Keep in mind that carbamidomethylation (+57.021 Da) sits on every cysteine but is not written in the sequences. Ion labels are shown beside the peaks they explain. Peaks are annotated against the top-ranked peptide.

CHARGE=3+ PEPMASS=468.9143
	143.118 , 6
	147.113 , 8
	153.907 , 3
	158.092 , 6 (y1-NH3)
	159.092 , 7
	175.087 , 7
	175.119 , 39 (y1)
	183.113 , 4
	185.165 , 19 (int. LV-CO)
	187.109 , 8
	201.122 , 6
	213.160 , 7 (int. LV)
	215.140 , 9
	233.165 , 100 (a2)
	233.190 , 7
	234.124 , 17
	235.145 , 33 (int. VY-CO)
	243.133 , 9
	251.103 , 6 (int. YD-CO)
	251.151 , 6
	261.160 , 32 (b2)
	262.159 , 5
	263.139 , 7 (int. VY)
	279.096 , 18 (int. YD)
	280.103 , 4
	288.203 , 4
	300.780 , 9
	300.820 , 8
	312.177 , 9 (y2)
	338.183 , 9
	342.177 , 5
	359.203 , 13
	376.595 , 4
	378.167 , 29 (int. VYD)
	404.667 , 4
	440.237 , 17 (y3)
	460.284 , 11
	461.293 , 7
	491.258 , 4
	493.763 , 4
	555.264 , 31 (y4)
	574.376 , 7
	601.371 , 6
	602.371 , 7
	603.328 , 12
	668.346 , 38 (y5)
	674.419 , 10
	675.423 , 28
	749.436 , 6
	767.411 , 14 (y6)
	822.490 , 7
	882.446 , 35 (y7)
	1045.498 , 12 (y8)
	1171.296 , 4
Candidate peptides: {"FLVYDVLDQHR": "99%"}
Mods: none
Monoisotopic mass: 1403.7197 Da
Matched intensity: 62%
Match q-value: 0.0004
Neutral mass: 1403.721 Da
Specificity: one end was not made by the enzyme
Order not fixed by the main ion series: F1-L2

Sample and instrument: Species of origin: Rattus norvegicus. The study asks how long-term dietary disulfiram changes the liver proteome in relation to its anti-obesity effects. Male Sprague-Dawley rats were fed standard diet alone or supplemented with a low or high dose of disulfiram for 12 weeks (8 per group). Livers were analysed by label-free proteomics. Sample conditions: strain: Sprague-Dawley; material: liver; treatment: none (standard diet alone); dose: 0 mg/kg body weight; medium: standard diet; time: 12 weeks. Digestion enzyme: trypsin. Measured on Q Exactive (HCD).